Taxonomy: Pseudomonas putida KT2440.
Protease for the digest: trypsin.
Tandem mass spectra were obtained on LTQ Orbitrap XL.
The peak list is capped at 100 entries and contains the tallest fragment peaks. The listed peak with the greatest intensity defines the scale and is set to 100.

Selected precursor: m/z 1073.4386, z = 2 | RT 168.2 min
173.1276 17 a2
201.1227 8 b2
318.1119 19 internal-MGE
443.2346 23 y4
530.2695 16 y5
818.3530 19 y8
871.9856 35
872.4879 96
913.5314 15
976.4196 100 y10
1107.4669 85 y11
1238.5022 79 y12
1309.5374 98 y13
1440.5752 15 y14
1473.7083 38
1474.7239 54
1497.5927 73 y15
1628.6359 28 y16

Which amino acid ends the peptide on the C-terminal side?
R = arginine.

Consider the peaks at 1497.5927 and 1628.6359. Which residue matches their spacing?
The two peaks differ by 131.0432; this matches methionine (M), residue mass 131.0405.

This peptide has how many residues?
It has 21 residues.

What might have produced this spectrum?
{"TVMGEMGMAMMGTGC(cam)ASGPNR": "confident, 99%"}

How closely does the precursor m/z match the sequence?
The expected m/z is 1073.4375, making the error +1.1 ppm.

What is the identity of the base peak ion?
m/z 976.4196 corresponds to y10, i.e. the last 10 residues (GTGCASGPNR), charge 1+.

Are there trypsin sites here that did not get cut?
No.